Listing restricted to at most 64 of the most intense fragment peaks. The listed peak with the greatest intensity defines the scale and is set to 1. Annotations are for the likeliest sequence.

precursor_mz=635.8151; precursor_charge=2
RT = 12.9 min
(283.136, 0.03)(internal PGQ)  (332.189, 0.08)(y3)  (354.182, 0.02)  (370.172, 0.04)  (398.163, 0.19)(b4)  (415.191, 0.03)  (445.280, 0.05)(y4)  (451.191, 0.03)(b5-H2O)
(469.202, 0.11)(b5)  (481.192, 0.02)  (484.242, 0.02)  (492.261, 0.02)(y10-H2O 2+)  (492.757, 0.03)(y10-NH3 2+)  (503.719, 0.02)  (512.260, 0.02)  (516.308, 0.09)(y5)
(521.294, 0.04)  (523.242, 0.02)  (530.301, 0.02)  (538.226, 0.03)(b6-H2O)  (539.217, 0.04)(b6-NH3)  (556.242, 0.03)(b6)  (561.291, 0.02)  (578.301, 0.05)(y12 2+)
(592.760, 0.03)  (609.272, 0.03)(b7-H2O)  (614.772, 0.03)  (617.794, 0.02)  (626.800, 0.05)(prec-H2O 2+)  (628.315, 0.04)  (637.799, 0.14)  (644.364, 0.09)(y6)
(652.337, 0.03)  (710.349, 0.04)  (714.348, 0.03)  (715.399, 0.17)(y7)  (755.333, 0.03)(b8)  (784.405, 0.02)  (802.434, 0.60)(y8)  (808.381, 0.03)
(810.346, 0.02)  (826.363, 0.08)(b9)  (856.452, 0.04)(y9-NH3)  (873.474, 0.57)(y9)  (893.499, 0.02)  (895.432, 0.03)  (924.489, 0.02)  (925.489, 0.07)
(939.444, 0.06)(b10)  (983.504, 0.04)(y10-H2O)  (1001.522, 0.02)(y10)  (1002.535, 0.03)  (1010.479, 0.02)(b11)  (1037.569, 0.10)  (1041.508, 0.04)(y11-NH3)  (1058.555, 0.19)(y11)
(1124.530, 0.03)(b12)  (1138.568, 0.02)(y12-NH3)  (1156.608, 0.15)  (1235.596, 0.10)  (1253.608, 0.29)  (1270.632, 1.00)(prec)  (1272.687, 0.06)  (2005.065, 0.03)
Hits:
1) DPGQASAQALANK, near certain
Modified residues: none; Molecular formula: C52H87N17O20; Theoretical neutral mass: 1269.6313 Da; Stretches of unproven order: none

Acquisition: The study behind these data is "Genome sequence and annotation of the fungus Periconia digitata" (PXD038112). Source species: Periconia digitata. Recorded for this sample: strain: Y3 (CNCM I-4278); material: mycelium. Enzymatic digestion was performed using trypsin. The data come from timsTOF Pro.